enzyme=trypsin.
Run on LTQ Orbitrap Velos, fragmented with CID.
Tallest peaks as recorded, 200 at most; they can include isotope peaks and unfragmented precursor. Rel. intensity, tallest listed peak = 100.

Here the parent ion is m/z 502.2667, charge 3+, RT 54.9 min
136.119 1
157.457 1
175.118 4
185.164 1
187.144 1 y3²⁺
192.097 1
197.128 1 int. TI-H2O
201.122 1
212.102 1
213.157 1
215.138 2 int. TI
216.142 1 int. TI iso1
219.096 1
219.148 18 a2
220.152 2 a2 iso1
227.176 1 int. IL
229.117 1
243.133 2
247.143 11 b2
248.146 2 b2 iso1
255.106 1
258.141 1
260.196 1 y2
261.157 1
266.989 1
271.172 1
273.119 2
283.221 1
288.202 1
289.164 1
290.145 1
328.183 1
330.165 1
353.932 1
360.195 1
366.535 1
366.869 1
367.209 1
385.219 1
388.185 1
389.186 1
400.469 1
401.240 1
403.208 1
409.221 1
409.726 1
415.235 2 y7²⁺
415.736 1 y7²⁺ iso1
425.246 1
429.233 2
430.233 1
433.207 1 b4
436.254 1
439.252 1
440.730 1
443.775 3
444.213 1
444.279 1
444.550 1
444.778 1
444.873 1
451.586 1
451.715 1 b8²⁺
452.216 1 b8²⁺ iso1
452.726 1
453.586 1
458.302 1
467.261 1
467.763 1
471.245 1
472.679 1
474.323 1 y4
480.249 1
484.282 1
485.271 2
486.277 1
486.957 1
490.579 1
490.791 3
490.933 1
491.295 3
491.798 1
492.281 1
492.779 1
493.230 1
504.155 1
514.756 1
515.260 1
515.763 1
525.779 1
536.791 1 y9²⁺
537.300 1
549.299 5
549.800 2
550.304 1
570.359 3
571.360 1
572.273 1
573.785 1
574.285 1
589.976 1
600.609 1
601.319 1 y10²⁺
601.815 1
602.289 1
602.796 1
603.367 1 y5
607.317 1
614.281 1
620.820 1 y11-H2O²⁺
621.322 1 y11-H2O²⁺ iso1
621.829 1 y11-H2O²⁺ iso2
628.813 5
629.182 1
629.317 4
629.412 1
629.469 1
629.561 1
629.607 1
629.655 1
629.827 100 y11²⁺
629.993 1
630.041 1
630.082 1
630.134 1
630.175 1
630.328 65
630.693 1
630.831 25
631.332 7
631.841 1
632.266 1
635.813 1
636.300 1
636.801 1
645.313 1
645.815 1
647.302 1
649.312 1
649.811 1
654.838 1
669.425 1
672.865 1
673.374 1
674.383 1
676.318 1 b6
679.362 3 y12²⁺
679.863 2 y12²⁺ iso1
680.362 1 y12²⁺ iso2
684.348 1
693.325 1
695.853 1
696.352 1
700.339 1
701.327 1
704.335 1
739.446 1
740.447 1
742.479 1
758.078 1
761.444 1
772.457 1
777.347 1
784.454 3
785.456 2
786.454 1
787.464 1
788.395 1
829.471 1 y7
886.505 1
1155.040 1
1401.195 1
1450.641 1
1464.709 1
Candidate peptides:
- FVGEKDPEETILK (probable)
Elemental formula: C68H109N15O23 | Intensity explained: 43% | Bond coverage: 9 of 12 | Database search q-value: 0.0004